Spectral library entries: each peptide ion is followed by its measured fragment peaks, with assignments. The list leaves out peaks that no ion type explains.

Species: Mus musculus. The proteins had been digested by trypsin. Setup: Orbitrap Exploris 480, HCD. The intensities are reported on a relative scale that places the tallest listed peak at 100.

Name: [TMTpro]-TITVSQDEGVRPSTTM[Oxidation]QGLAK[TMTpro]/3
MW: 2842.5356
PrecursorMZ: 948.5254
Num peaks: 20
305.22 23 tag ion
378.27 6 a1
406.26 34 b1
451.32 27 y1
501.34 5 b2-H2O
519.35 21 b2
522.36 17 y2
620.40 23 b3
692.47 10 y4
701.46 7 b4-H2O
719.47 17 b4
745.91 8 b11++
806.50 7 b5
865.99 25 y14-CH4SO++
897.99 7 y14++
927.19 100 prec-CH4SO+++
1049.59 19 b7
1178.63 6 b8
1289.75 8 y10-CH4SO
1334.72 5 b10
Match probability: 0.99

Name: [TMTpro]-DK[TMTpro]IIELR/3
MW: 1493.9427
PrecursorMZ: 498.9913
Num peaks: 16
102.06 8 imm. E
112.09 9 imm. R-NH3
158.09 21 y1-NH3
175.12 77 y1
271.18 13 y2-NH3
288.20 100 y2
305.22 10 tag ion
417.25 4 y3
420.24 17 b1
426.78 15 b2++
483.32 21 b3++
530.33 7 y4
538.36 20 y6++
539.86 8 b4++
604.39 12 b5++
643.42 10 y5
Match probability: 0.99

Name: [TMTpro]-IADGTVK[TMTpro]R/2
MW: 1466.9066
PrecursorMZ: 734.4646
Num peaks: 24
175.12 19 y1
305.22 13 tag ion
390.30 15 a1
418.30 26 b1
432.78 26 y5++
489.34 5 b2
590.40 4 y2-NH3
604.37 19 b3
607.42 3 y2
647.41 2 b7++
690.45 4 GTVK[TMTpro] internal
706.49 3 y3
725.46 4 prec-H2O++
725.95 19 prec-NH3++
762.43 5 b5
807.54 2 y4
846.55 3 y5-H2O
847.54 11 y5-NH3
861.51 5 b6
864.56 100 y5
962.57 3 y6-NH3
979.59 9 y6
1033.60 4 y7-NH3
1050.63 25 y7
Match probability: 0.99

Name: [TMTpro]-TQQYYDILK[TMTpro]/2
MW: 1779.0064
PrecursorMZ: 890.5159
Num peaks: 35
101.07 3 imm. Q
136.08 15 imm. Y
257.13 6 QQ internal
279.10 3 YD internal
305.22 32 tag ion
378.27 9 a1
388.25 6 y4-NH3++
406.26 44 b1
420.19 4 QQY internal
442.16 10 YYD internal
451.32 85 y1
506.33 8 a2
516.31 8 b2-H2O
534.32 36 b2
564.41 49 y2
570.22 4 QYYD internal
634.39 16 a3
662.38 61 b3
677.49 43 y3
792.52 27 y4
797.45 21 a4
825.45 45 b4
882.00 4 prec-NH3++
955.58 22 y5
960.52 10 a5
988.51 21 b5
1085.53 3 b6-H2O
1086.51 7 b6-NH3
1103.54 100 b6
1118.65 15 y6
1188.63 7 a7
1216.62 31 b7
1229.68 3 y7-NH3
1246.71 4 y7
1329.71 15 b8
Match probability: 0.99

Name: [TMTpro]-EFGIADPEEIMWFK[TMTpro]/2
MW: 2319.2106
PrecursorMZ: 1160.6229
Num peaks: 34
102.06 3 imm. E
120.08 7 imm. F
159.09 11 imm. W
199.11 4 PE-CO internal
227.10 16 PE internal
305.22 22 tag ion
318.13 3 MW internal
342.13 3 DPE internal
356.15 32 PEE internal
406.26 16 a1
434.26 65 b1
451.32 57 y1
469.23 14 PEEI internal
471.17 6 DPEE internal
553.33 9 a2
581.33 25 b2
598.39 50 y2
600.27 6 PEEIM internal
638.35 55 b3
723.44 24 a4
751.43 39 b4
784.47 34 y3
786.35 4 PEEIMW internal
822.47 24 b5
915.51 20 y4
919.49 4 b6-H2O
937.50 100 b6
1028.60 6 y5
1157.64 3 y6
1163.59 5 b8
1292.64 11 b9
1383.74 14 y8
1405.72 5 b10
1536.76 3 b11
Match probability: 0.99

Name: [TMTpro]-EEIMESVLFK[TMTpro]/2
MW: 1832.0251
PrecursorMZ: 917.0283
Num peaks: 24
120.08 50 imm. F
305.22 58 tag ion
406.26 11 a1
434.26 48 b1
451.32 100 y1
535.31 14 a2
563.30 67 b2
598.39 48 y2
648.39 17 a3
676.39 46 b3
711.48 48 y3
807.43 35 b4
810.55 14 y4
897.58 18 y5
908.48 8 a5
936.47 47 b5
1005.49 28 b6-H2O
1023.50 52 b6
1026.62 10 y6
1094.58 13 a7
1104.56 32 b7-H2O
1122.57 24 b7
1157.66 10 y7
1235.66 29 b8
Match probability: 0.99